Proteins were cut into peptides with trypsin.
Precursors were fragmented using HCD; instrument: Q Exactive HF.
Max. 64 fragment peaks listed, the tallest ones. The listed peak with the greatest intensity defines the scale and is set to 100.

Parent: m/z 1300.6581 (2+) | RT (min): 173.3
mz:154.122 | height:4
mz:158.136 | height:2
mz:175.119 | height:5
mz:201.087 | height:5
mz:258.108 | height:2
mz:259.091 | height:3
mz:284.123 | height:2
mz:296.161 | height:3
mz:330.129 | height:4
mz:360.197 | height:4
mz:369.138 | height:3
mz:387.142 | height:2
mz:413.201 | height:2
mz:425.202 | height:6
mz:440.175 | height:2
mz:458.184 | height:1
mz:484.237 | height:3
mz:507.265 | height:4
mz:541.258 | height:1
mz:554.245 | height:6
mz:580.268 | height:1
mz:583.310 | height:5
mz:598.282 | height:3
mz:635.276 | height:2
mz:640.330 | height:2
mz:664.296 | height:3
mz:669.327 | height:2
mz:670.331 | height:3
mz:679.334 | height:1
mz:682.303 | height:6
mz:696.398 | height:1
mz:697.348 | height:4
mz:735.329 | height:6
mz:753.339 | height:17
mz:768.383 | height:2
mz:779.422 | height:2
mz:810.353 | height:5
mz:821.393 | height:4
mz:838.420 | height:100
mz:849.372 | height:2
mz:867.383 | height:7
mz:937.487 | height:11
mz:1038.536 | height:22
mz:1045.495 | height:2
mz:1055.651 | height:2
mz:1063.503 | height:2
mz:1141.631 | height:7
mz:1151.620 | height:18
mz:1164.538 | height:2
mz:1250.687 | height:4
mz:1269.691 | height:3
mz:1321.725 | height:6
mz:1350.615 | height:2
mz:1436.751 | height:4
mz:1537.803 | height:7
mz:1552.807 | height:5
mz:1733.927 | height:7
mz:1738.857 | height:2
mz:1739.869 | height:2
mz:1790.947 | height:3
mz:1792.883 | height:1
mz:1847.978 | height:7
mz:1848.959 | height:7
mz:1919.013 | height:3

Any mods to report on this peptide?
Yes, the peptide has cyclisation to pyroglutamate on the N-terminus.

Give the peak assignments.
175.119: y1+ +R
360.197: y3+ +GQ
507.265: y4+ +F
670.331: y5+ +Y
838.420: y7+ +PA
937.487: y8+ +V
1038.536: y9+ +T
1151.620: y10+ +I
1250.687: y11+ +V
1321.725: y12+ +A
1436.751: y13+ +D
1537.803: y14+ +T
1733.927: y16+ +PV
1790.947: y17+ +G
1847.978: y18+ +G
1919.013: y19+ +A
296.161: b3+ +(-17.03)-QIA
425.202: b4+ +E
554.245: b5+ +E
682.303: b6+ +Q
753.339: b7+ +A
867.383: b9+ +GG
1063.503: b11+ +PV
1350.615: b14+ +TDA
821.393: y7-NH3+
664.296: b6-H2O+
735.329: b7-H2O+
849.372: b9-H2O+
1045.495: b11-H2O+
201.087: internal AE
258.108: internal EQ
259.091: internal EE
330.129: internal AEE
413.201: internal PVTD
458.184: internal AEEQ
484.237: internal PVTDA
583.310: internal PVTDAV

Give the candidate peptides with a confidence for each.
(-17.03)-QIAEEQAGGPVTDAVITVPAYFGQR
Conf.: near certain, 99%

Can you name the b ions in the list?
b3, b4, b5, b6, b7, b9, b11 and b14.